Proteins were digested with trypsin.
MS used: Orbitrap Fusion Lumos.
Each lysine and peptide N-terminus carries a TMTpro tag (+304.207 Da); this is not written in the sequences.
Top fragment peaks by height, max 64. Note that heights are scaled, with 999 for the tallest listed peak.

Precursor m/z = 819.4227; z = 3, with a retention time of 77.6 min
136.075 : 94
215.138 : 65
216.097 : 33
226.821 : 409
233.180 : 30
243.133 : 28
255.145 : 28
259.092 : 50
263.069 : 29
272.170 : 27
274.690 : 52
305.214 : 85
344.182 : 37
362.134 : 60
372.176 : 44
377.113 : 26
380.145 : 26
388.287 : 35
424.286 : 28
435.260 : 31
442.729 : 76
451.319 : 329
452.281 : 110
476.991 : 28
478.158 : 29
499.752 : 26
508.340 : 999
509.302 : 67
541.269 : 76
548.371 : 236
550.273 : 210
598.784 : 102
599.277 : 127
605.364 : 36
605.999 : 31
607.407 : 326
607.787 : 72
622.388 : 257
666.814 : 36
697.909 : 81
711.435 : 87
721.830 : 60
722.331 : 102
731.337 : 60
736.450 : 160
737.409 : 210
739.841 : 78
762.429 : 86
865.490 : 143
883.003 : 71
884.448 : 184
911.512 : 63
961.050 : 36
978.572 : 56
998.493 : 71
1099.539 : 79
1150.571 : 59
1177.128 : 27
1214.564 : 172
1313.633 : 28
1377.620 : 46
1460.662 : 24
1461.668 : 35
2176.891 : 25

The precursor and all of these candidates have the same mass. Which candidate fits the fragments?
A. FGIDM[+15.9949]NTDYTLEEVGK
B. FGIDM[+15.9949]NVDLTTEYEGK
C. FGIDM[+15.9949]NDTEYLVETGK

Answer: A (FGIDM[+15.9949]NTDYTLEEVGK).

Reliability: 99%
Annotation: imm. Y (136.08), int TL (215.14), int NT (216.10), int LE (243.13), int EE (259.09), int DM[+15.9949] (263.07), intact tag (305.21), int TLE (344.18), int TDY-18 (362.13), int LEE (372.18), int DM[+15.9949]N (377.11), int TDY (380.15), a1 (424.29), y1 (451.32), b1 (452.28), int DM[+15.9949]NT (478.16), y2 (508.34), b2 (509.30), y3 (607.41), b3 (622.39), y4 (736.45), b4 (737.41), y5 (865.49), b5 (884.45), y6 (978.57), b6 (998.49), b7 (1099.54), b8-64 (1150.57), b8 (1214.56), b9-64 (1313.63), b9 (1377.62), b10-18 (1460.66), b10-18 isotope (1461.67)